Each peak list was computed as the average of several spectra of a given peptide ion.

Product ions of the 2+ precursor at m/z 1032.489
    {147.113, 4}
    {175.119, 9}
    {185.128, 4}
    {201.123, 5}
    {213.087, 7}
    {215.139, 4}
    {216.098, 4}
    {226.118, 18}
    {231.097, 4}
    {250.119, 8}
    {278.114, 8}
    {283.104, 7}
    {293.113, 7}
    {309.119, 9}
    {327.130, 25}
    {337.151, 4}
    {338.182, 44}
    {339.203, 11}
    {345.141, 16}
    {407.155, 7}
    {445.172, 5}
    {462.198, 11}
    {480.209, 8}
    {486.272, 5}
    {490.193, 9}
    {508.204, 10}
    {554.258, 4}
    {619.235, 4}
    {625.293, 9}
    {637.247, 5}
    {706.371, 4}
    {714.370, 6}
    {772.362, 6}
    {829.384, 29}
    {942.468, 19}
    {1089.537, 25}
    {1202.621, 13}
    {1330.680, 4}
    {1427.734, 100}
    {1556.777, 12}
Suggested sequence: ETNYEPQLFLGFATDYR
Estimated confidence: very strong
Molecular formula: C95H134N22O30
Share of listed intensity explained: 89%
Bonds covered: 14 of 16
Protein: Phospholipase A1 (pldA, P0A921)
Protein positions: 131-147
Annotation: 175.119 = y1 | 338.182 = y2 | 554.258 = y4 | 625.293 = y5 | 772.362 = y6 | 829.384 = y7 | 942.468 = y8 | 1089.537 = y9 | 1202.621 = y10 | 1330.680 = y11 | 1427.734 = y12 | 714.370 = y12²⁺ | 1556.777 = y13 | 231.097 = b2 | 345.141 = b3 | 508.204 = b4 | 637.247 = b5 | 213.087 = b2-H2O | 327.130 = b3-H2O | 490.193 = b4-H2O | 619.235 = b5-H2O | 480.209 = a4 | 216.098 = int(TN) | 226.118 = int(PQ) | 250.119 = int(NY-CO) | 278.114 = int(NY) | 293.113 = int(YE) | 339.203 = int(PQL) | 407.155 = int(NYE) | 486.272 = int(PQLF)

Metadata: The sample analysed here came from Escherichia coli. Precursor fragmentation: HCD.